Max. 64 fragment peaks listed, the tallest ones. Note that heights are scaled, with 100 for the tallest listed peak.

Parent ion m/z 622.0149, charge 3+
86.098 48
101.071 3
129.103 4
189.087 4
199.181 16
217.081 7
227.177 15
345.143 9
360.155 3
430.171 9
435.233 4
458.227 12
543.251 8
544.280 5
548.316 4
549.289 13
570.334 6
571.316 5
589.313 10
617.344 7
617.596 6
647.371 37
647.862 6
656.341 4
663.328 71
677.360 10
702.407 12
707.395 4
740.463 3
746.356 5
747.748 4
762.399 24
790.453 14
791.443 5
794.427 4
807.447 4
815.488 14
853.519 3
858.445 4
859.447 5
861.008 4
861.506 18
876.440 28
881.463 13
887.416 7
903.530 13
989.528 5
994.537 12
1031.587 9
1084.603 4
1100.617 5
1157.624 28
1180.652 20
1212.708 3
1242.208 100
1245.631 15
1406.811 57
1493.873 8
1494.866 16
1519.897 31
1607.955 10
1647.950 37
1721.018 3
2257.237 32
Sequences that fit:
  SEQILLSVLSSHGLQPR - 99%
Calculated monoisotopic mass: 1863.0214 Da; Cleavages seen: 10 of 16; Residues the ladder does not order: S1-E2, S7-V8, G13-R17
Marked peaks:
86.098	imm L/I
101.071	imm Q
189.087	a2
217.081	b2
345.143	b3
458.227	b4
570.334	y5
571.316	b5
647.371	y12²⁺
647.862	b12²⁺
707.395	y6
794.427	y7
815.488	y15-H2O²⁺
881.463	y8
994.537	y9
1157.624	b11
1180.652	y11
1406.811	y13
1519.897	y14
1647.950	y15
Looks chimeric with: LLDMLAKGELKIPAINVNDSVTK, 4+, precursor 621.35. Ions: b2 227.177, y5 549.289, y6 663.328, y7 762.399, y8 876.440, y9 989.528, b10 1084.603, b11 1212.708, b14 1493.873

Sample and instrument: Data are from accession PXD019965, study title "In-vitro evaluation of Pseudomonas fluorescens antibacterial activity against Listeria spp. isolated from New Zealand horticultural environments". The sample originates from Pseudomonas fluorescens. The sample: material: cells; medium: BHI broth; time: 24 h growth; extract: whole-cell lysate, tryptic digest. Proteins were cut into peptides with trypsin. What were the spectra measured on? TripleTOF 6600.